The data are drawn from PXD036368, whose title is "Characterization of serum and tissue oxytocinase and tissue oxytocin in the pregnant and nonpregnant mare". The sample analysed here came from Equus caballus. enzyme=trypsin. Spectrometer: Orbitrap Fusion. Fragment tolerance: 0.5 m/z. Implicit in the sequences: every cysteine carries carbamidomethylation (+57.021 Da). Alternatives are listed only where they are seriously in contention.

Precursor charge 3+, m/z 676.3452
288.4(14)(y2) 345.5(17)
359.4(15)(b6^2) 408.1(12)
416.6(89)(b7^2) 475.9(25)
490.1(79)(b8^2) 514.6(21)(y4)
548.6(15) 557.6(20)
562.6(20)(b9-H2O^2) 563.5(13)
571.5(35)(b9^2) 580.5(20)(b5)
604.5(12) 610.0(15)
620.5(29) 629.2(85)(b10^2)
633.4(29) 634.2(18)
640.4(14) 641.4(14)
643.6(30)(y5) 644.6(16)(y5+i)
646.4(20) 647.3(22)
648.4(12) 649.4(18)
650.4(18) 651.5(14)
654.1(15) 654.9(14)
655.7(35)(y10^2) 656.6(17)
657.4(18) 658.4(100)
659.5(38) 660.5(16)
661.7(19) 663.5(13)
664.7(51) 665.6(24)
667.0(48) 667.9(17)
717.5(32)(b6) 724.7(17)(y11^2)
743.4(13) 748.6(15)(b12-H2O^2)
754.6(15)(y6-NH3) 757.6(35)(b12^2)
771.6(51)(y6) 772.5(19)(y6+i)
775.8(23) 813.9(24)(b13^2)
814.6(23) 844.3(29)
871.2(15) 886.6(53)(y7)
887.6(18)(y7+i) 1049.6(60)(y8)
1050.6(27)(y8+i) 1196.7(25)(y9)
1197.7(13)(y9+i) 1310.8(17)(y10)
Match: RAHNTHNFYDQELILR
How sure: 99%
Calculated mass: 2026.0133 Da; Share of listed intensity explained: 51%; Cleavages seen: 10 of 15; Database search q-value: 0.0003; From protein: protein-glutamine gamma-glutamyltransferase (TGM3, F6YMM5); Position in protein: 18-33; Order not fixed by the main ion series: R1-T5, L15-R16